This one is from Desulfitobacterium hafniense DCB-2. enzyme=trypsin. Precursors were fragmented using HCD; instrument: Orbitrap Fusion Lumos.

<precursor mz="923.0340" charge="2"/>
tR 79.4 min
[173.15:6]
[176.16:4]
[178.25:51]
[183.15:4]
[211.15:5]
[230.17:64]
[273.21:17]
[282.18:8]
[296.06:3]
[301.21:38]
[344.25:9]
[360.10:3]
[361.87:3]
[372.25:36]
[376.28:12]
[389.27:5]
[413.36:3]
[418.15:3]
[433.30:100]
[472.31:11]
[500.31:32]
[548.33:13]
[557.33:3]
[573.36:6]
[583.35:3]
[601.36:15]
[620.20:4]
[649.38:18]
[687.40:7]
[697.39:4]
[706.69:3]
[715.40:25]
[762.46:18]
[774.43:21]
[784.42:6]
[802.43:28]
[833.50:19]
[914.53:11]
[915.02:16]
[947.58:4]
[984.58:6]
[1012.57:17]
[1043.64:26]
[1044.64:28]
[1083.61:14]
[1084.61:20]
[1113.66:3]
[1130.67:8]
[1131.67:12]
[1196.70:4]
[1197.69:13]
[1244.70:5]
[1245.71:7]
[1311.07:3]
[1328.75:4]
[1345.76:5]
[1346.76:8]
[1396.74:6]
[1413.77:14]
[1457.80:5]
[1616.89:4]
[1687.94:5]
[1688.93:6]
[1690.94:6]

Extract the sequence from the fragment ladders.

The precursor appears at m/z 923.0340 with charge 2+; its neutral mass is 1844.053 Da.

y series, C-terminal residue first, counted from water plus a proton (19.018):
y1 376.28: +357.26 = K(+229.16)
y2 433.30: +57.02 = G
y3 548.33: +115.03 = D
y4 649.38: +101.05 = T
y5 762.46: +113.08 = L/I
y6 833.50: +71.04 = A
y8 1043.64: +210.14 = possibly L/I + P (order not shown)
y9 1130.67: +87.03 = S
y10 1244.70: +114.03 = N
y11 1345.76: +101.06 = T
What is left from the last y ion to MH+: 499.30 = possibly N + R, after taking off the terminal +229.16 (order not shown)

Here is the b series, read from the N-terminus and starting from a proton (1.007):
b1 301.21: +300.20 = A with the terminal +229.16
b2 372.25: +71.04 = A
b3 500.31: +128.06 = Q
b4 601.36: +101.05 = T
b5 715.40: +114.04 = N
b6 802.43: +87.03 = S
b8 1012.57: +210.14 = possibly L/I + P (order not shown)
b9 1083.61: +71.04 = A
b10 1196.70: +113.09 = L/I

What the steps support is [TMT6plex]-AAQTNS<gap 210.14>ALTDGK[TMT6plex]; they leave the rest open. I and L are not distinguished.

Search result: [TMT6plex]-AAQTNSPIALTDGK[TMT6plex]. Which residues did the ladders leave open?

210.14 Da is PI, whose residues add up to 210.137.
Its calculated mass is 1844.041 Da, and the precursor gives 1844.053.

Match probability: 0.99
Fragment matches: 183.15 int(PI-CO), 211.15 int(PI), 230.17 tag ion, 273.21 a1, 282.18 int(PIA), 301.21 b1, 344.25 a2, 372.25 b2, 376.28 y1, 433.30 y2, 472.31 a3, 500.31 b3, 548.33 y3, 557.33 y9-NH3²⁺, 573.36 a4, 583.35 b4-H2O, 601.36 b4, 649.38 y4, 687.40 a5, 697.39 b5-H2O, 715.40 b5, 762.46 y5, 774.43 a6, 784.42 b6-H2O, 802.43 b6, 833.50 y6, 914.53 prec-NH3²⁺, 915.02 prec-NH3²⁺+i, 984.58 a8, 1012.57 b8, 1043.64 y8, 1044.64 y8+i, 1083.61 b9, 1084.61 b9+i, 1130.67 y9, 1196.70 b10, 1244.70 y10, 1245.71 y10+i, 1328.75 y11-NH3, 1345.76 y11, 1346.76 y11+i